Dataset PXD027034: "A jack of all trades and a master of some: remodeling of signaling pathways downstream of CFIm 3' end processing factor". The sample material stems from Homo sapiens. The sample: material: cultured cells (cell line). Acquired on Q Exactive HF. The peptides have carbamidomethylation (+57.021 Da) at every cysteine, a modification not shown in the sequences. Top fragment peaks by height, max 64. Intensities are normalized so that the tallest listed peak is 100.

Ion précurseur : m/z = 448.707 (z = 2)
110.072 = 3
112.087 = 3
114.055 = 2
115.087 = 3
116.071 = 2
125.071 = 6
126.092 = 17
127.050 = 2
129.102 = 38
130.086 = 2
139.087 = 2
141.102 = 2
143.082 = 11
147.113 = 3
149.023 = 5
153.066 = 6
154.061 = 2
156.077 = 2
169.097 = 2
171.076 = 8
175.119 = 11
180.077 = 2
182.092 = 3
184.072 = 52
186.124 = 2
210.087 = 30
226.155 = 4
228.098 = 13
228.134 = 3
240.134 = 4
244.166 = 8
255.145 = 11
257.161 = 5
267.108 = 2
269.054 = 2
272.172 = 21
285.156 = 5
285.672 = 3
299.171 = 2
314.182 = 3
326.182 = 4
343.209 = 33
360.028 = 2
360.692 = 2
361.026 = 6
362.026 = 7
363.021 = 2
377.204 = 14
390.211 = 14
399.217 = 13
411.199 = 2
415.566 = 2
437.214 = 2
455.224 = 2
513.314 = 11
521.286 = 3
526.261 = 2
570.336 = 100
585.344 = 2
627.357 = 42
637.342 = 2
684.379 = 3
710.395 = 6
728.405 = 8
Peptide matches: unassigned
Measured neutral mass: 895.399 Da